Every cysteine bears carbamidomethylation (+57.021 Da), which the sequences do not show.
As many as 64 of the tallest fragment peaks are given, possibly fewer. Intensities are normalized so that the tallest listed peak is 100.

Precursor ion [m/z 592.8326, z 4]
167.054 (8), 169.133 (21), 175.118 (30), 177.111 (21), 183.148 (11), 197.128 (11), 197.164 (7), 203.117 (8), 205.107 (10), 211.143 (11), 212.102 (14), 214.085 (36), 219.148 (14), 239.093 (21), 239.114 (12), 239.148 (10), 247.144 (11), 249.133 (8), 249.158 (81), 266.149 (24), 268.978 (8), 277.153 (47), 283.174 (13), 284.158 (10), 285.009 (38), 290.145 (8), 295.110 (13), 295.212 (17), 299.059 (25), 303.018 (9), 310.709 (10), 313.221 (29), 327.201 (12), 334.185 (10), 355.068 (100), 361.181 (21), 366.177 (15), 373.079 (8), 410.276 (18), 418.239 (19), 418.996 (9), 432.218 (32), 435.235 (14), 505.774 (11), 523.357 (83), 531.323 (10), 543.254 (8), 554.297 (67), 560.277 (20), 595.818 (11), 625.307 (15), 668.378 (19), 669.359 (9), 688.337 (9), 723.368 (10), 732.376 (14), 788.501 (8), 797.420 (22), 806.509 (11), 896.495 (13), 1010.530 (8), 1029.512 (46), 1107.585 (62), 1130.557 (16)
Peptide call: KAIPLPVSVPVHTPLMQQAADR, 0.99
PTMs: none; Calculated mass: 2367.3097 Da; Precursor error: -3.5 ppm; Backbone bonds with an ion: 14 of 21; Protein: Malonyl CoA-acyl carrier protein transacylase (fabD, A0A0K2G8B4); Organism: Nitrospira moscoviensis; Measured neutral mass: 2367.301 Da
Fragment matches:
175.118	y1
197.128	b4-NH3++
266.149	int PVS-H2O
284.158	int PVS
290.145	y2
295.212	b3-H2O
310.709	b6++
313.221	b3
334.185	int PVH
361.181	y3
410.276	b4
432.218	y4
435.235	int PVHT
523.357	b5
543.254	y5-NH3
560.277	y5
625.307	y11-H2O++
688.337	y6
723.368	y13-H2O++
732.376	y13++
788.501	b8-H2O
806.509	b8
1029.512	y9
1130.557	y10

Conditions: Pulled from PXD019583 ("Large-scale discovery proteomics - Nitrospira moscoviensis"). Sample source (organism): Nitrospira moscoviensis. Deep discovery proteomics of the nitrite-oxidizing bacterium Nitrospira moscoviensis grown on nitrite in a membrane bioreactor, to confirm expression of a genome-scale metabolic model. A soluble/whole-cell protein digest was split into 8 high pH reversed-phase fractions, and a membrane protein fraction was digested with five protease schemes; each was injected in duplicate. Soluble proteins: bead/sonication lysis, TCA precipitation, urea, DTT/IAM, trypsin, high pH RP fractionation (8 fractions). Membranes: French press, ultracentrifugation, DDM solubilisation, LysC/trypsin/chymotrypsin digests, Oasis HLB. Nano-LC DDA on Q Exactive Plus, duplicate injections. Enzyme: trypsin.